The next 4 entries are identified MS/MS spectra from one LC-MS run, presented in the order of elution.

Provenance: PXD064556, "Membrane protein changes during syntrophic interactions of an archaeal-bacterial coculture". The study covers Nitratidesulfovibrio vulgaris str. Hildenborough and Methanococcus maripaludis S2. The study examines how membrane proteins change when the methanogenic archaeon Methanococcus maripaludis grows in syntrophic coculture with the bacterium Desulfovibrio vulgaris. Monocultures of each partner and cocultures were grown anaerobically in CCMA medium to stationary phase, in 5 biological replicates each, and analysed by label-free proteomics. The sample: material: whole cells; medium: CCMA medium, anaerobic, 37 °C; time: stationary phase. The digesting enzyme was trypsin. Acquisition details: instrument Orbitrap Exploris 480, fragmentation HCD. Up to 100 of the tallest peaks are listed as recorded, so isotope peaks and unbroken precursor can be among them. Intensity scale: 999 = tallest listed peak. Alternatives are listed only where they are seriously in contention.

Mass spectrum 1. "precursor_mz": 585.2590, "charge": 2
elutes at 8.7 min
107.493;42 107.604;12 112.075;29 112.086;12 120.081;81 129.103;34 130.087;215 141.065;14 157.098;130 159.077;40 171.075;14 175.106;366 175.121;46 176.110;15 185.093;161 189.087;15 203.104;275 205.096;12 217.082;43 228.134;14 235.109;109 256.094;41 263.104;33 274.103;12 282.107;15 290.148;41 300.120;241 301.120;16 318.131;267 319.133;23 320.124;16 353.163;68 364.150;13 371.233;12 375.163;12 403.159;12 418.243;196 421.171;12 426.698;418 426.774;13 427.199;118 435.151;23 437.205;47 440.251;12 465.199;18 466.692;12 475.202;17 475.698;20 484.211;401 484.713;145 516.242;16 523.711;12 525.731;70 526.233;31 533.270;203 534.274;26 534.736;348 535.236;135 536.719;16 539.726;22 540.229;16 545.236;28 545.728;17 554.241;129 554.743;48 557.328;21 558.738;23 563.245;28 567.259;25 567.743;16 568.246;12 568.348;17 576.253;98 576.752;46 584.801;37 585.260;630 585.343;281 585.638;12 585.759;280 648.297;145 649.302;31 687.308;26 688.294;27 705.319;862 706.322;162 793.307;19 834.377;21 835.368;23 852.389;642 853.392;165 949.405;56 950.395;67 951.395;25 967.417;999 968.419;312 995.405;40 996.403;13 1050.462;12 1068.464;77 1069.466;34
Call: TTDFGDDKDR
P(correct): 0.99
Labelled peaks: 175.121 y1 +R | 290.148 y2 +D | 418.243 y3 +K | 533.270 y4 +D | 648.297 y5 +D | 705.319 y6 +G | 353.163 y6^2+ | 852.389 y7 +F | 426.698 y7^2+ | 967.417 y8 +D | 484.211 y8^2+ | 1068.464 y9 +T | 534.736 y9^2+ | 203.104 b2 +TT | 318.131 b3 +D | 465.199 b4 +F | 995.405 b9 | 516.242 y4-NH3 | 687.308 y6-H2O | 688.294 y6-NH3 | 834.377 y7-H2O | 835.368 y7-NH3 | 949.405 y8-H2O | 950.395 y8-NH3 | 475.202 y8-H2O^2+ | 475.698 y8-NH3^2+ | 1050.462 y9-H2O | 525.731 y9-H2O^2+ | 185.093 b2-H2O | 300.120 b3-H2O | 437.205 a4 | 576.253 p-H2O^2+ | 585.260 p^2+ | 189.087 internal-TD-CO | 205.096 internal-FG | 217.082 internal-TD | 235.109 internal-DF-CO | 263.104 internal-DF | 320.124 internal-DFG | 364.150 internal-TDF | 421.171 internal-TDFG | 435.151 internal-DFGD | 120.081 Imm-F | 301.120 b3-H2O isotope | 319.133 b3 isotope | 427.199 y7^2+ isotope | 484.713 y8^2+ isotope | 526.233 y9-H2O^2+ isotope | 534.274 y4 isotope | 535.236 y9^2+ isotope | 576.752 p-H2O^2+ isotope | 585.759 p^2+ isotope | 649.302 y5 isotope | 706.322 y6 isotope | 853.392 y7 isotope | 951.395 y8-NH3 isotope | 968.419 y8 isotope | 996.403 b9 isotope | 1069.466 y9 isotope

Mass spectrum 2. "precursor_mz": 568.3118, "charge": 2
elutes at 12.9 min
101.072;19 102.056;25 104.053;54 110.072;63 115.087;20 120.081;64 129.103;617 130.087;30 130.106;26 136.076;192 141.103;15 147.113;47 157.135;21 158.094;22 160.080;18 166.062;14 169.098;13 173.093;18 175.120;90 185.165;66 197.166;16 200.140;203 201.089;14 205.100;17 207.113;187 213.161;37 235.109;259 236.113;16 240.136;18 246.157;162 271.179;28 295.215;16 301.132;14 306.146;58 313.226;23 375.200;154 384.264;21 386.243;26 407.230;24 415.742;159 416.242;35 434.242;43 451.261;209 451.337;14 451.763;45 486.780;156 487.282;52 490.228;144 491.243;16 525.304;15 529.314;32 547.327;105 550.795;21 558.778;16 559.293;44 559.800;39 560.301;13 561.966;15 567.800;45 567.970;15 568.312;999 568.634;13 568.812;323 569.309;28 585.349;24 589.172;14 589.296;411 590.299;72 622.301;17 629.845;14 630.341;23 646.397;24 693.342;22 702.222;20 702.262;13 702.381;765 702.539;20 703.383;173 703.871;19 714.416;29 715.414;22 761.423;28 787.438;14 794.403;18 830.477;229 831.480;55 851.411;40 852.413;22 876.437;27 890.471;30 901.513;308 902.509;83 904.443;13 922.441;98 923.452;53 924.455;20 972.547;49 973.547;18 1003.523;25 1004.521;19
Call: YAAKLVDEAR
P(correct): 0.99
Labelled peaks: 175.120 y1 +R | 246.157 y2 +A | 375.200 y3 +E | 490.228 y4 +D | 589.296 y5 +V | 702.381 y6 +L | 830.477 y7 +K | 415.742 y7^2+ | 901.513 y8 +A | 451.261 y8^2+ | 972.547 y9 +A | 486.780 y9^2+ | 235.109 b2 +YA | 306.146 b3 +A | 434.242 b4 +K | 547.327 b5 +L | 646.397 b6 +V | 761.423 b7 +D | 890.471 b8 +E | 158.094 y1-NH3 | 407.230 y7-NH3^2+ | 529.314 b5-H2O | 207.113 a2 | 568.312 p^2+ | 173.093 internal-EA-CO | 200.140 internal-AK | 201.089 internal-EA | 271.179 internal-AAK | 313.226 internal-AKL | 384.264 internal-AAKL | 102.056 Imm-E | 136.076 Imm-Y | 236.113 b2 isotope | 416.242 y7^2+ isotope | 451.763 y8^2+ isotope | 487.282 y9^2+ isotope | 568.812 p^2+ isotope | 569.309 p^2+ 2nd isotope | 590.299 y5 isotope | 703.383 y6 isotope | 831.480 y7 isotope | 902.509 y8 isotope | 973.547 y9 isotope
Looks chimeric with: VIAGTAMNTTR, 2+, precursor 567.80. Ions: 213.161 b2 | 622.301 y5 | 693.342 y6 | 851.411 y8 | 922.441 y9

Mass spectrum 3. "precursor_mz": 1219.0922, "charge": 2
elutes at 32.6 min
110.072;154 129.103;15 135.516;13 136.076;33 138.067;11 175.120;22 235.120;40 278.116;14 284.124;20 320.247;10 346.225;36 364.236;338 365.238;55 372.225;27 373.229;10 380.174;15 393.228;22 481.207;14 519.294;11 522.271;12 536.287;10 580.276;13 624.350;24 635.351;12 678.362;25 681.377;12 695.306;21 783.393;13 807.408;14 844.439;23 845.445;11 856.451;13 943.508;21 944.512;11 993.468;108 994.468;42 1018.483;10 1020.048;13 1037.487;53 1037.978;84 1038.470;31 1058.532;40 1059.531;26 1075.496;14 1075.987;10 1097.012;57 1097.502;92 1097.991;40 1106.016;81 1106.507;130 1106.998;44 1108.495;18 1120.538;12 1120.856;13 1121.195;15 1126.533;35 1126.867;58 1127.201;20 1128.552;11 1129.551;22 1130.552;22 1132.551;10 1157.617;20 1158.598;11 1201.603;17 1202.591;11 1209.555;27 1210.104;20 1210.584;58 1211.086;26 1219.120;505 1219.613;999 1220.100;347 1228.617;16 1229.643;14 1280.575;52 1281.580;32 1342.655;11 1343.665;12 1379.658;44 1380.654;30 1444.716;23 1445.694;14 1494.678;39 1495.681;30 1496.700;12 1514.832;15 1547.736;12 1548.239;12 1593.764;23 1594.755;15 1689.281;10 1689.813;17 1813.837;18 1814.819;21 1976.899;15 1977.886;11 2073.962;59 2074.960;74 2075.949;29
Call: LLHPYGYVDVATDGEEGVEAFR
P(correct): 0.99
Labelled peaks: 175.120 y1 +R | 393.228 y3 +AF | 522.271 y4 +E | 678.362 y6 +GV | 807.408 y7 +E | 993.468 y9 +GE | 1108.495 y10 +D | 1209.555 y11 +T | 1280.575 y12 +A | 1379.658 y13 +V | 1494.678 y14 +D | 1593.764 y15 +V | 1813.837 y17 +GY | 1976.899 y18 +Y | 2073.962 y19 +P | 1037.487 y19^2+ | 1106.016 y20^2+ +H | 364.236 b3 +LLH | 624.350 b5 +PY | 681.377 b6 +G | 844.439 b7 +Y | 943.508 b8 +V | 1058.532 b9 +D | 1157.617 b10 +V | 1444.716 b13 +ATD | 1097.012 y20-H2O^2+ | 1097.502 y20-NH3^2+ | 346.225 b3-H2O | 1210.104 p-H2O^2+ | 1210.584 p-NH3^2+ | 235.120 internal-HP | 695.306 internal-PYGYVD | 110.072 Imm-H | 136.076 Imm-Y | 365.238 b3 isotope | 845.445 b7 isotope | 944.512 b8 isotope | 994.468 y9 isotope | 1059.531 b9 isotope | 1211.086 p-NH3^2+ isotope | 1281.580 y12 isotope | 1380.654 y13 isotope | 1495.681 y14 isotope | 1594.755 y15 isotope | 1977.886 y18 isotope | 2074.960 y19 isotope | 2075.949 y19 2nd isotope

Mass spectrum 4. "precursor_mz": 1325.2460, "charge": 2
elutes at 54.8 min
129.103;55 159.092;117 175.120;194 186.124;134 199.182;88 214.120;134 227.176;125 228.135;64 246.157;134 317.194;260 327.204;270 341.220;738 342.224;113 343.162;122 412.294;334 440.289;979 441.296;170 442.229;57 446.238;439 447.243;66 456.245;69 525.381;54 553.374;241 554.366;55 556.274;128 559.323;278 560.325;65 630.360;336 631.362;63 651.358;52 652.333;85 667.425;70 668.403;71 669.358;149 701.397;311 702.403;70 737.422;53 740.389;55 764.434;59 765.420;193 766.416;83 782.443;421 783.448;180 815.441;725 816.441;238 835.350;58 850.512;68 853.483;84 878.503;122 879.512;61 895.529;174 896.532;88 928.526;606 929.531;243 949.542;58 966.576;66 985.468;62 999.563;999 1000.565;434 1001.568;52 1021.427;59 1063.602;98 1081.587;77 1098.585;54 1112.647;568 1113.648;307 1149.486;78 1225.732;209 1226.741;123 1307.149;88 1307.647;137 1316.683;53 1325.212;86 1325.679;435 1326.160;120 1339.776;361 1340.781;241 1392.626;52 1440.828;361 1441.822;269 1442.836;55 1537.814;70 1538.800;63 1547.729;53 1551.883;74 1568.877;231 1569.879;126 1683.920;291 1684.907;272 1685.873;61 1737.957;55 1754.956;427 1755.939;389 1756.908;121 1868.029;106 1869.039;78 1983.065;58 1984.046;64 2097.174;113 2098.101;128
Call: IINVINDIADQTNLLALNAAIEAAR
P(correct): 0.99
Labelled peaks: 175.120 y1 +R | 246.157 y2 +A | 317.194 y3 +A | 446.238 y4 +E | 559.323 y5 +I | 630.360 y6 +A | 701.397 y7 +A | 815.441 y8 +N | 928.526 y9 +L | 999.563 y10 +A | 1112.647 y11 +L | 1225.732 y12 +L | 1339.776 y13 +N | 1440.828 y14 +T | 1568.877 y15 +Q | 1683.920 y16 +D | 1754.956 y17 +A | 1868.029 y18 +I | 1983.065 y19 +D | 227.176 b2 +II | 341.220 b3 +N | 440.289 b4 +V | 553.374 b5 +I | 782.443 b7 +ND | 895.529 b8 +I | 966.576 b9 +A | 1081.587 b10 +D | 764.434 b7-H2O | 765.420 b7-NH3 | 878.503 b8-NH3 | 949.542 b9-NH3 | 199.182 a2 | 412.294 a4 | 525.381 a5 | 186.124 internal-NV-CO | 214.120 internal-NV | 228.135 internal-IN | 327.204 internal-INV | 343.162 internal-IND | 442.229 internal-VIND | 456.245 internal-INDI | 342.224 b3 isotope | 441.296 b4 isotope | 447.243 y4 isotope | 560.325 y5 isotope | 631.362 y6 isotope | 702.403 y7 isotope | 783.448 b7 isotope | 816.441 y8 isotope | 879.512 b8-NH3 isotope | 896.532 b8 isotope | 929.531 y9 isotope | 1000.565 y10 isotope | 1001.568 y10 2nd isotope | 1113.648 y11 isotope | 1226.741 y12 isotope | 1340.781 y13 isotope | 1441.822 y14 isotope | 1442.836 y14 2nd isotope | 1569.879 y15 isotope | 1869.039 y18 isotope